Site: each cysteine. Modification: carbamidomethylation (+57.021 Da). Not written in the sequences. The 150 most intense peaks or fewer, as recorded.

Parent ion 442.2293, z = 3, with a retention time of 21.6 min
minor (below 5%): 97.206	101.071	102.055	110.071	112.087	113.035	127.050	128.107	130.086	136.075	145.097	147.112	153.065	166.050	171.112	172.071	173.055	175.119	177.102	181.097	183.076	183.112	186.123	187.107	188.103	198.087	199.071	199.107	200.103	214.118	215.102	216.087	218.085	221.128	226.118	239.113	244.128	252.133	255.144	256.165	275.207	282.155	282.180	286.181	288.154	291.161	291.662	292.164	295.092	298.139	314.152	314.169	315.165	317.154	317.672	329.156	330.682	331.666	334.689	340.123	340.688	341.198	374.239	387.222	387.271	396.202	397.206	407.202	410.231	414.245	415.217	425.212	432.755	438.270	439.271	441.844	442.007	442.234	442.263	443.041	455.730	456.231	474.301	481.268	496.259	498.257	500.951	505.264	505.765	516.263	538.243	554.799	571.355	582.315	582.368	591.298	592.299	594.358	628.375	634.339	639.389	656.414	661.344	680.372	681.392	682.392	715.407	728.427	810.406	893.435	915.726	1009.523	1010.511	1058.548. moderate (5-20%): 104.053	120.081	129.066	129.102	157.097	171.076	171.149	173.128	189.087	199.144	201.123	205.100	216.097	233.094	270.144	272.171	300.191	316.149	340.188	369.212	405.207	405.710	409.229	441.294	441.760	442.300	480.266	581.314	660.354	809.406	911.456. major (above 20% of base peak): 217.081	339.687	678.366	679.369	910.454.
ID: TN(deam)VVTMPTAHPR (firm)
PTMs: deamidation on N2 | Chemical formula: C56H93N17O18S | Calculated monoisotopic mass: 1323.6605 Da | Precursor mass error: +4.2 ppm | Matched intensity: 71% | Backbone bonds with an ion: 10 of 11 | Source protein: Treacle protein (TCOF1, Q13428) | Protein positions: 1019-1030 | Protein's organism: Homo sapiens | Precursor neutral mass: 1323.666 Da | Order taken from the database: T1-N2
Peaks accounted for: 104.053 imm. M, 110.071 imm. H, 112.087 imm. R-NH3, 171.112 internal PT-CO, 171.149 internal VV-CO, 173.128 internal VT-CO, 175.119 y1, 181.097 internal PT-H2O, 183.112 internal VT-H2O, 187.107 internal N(deam)V-CO, 189.087 a2, 199.071 b2-H2O, 199.107 internal PT, 199.144 internal VV, 201.123 internal VT, 205.100 internal TM-CO, 215.102 internal N(deam)V, 217.081 b2, 218.085 b2 13C, 233.094 internal TM, 252.133 internal PTA-H2O, 255.144 y2-NH3, 270.144 internal PTA, 272.171 y2, 282.155 y5-H2O²⁺, 282.180 internal VVT-H2O, 288.154 a3, 291.161 y5²⁺, 291.662 y5²⁺ 13C, 298.139 b3-H2O, 300.191 internal VVT, 314.169 internal N(deam)VV, 316.149 b3, 317.154 b3 13C, 330.682 y6-H2O²⁺, 339.687 y6²⁺, 340.188 y6²⁺ 13C, 340.688 y6²⁺ 13C2, 387.222 a4, 396.202 y7-H2O²⁺, 397.206 b4-H2O, 405.207 y7²⁺, 405.710 y7²⁺ 13C, 407.202 internal PTAH, 409.229 y3, 410.231 y3 13C, 415.217 b4, 455.730 y8²⁺, 456.231 y8²⁺ 13C, 480.266 y4, 481.268 y4 13C, 496.259 y9-H2O²⁺, 498.257 b5-H2O, 505.264 y9²⁺, 505.765 y9²⁺ 13C, 516.263 b5, 554.799 y10²⁺, 581.314 y5, 582.315 y5 13C, 660.354 y6-H2O, 661.344 y6-NH3, 678.366 y6, 679.369 y6 13C, 680.372 y6 13C2, 809.406 y7, 810.406 y7 13C, 893.435 y8-NH3, 910.454 y8, 911.456 y8 13C, 1009.523 y9

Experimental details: The analysed material came from Homo sapiens. Sample conditions: strain: HEK293T; material: cells. Protein digestion was performed with trypsin. Peptide fragmentation: HCD.